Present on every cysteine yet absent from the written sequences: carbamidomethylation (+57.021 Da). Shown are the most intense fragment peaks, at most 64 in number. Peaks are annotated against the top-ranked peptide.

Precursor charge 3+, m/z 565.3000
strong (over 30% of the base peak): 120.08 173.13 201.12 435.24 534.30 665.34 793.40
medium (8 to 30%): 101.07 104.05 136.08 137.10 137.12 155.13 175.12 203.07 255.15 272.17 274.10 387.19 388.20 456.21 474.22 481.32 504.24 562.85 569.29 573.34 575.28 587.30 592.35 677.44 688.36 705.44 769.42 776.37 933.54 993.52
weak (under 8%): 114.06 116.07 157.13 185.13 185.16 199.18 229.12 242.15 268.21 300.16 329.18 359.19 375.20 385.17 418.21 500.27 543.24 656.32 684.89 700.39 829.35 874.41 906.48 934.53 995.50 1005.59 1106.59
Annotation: a2 at 173.13; y5 at 665.34; y4 at 534.30; y3 at 435.24; b2 at 201.12; y6 at 793.40; y2 at 272.17; internal SDA at 274.10; y8 at 993.52; y1 at 175.12; b5-H2O at 456.21; y2-NH3 at 255.15; b6-H2O at 569.29; internal LSDA at 387.19; imm. Y at 136.08; b6 at 587.30; y6-NH3 at 776.37; b8-H2O at 769.42; imm. M at 104.05; b5 at 474.22; imm. Q at 101.07; internal SD at 203.07; internal AL at 185.13; y3-NH3 at 418.21; internal DAL at 300.16; b7 at 700.39; y7 at 906.48; internal SLQ at 329.18; internal LQ at 242.15; b4-H2O at 385.17; internal AL-CO at 157.13
Hits:
  SLSDALISLQMVYPR isolated at M+1 [90%]
Modifications: none; Elemental formula: C75H125N19O23S; Theoretical neutral mass: 1691.8916 Da; Intensity explained: 66%; Neutral mass: 1692.878 Da (M+1 peak); Order not fixed by the main ion series: S1-L2, S3-A5

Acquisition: Organism of origin: Homo sapiens. Sample details: material: prostate tissue, formalin-fixed paraffin-embedded; method: Super-SILAC spike-in standard, SAX fractionation, Q Exactive; extract: whole cell protein extract, FASP digest. Proteins were digested with trypsin. Fragmentation by HCD.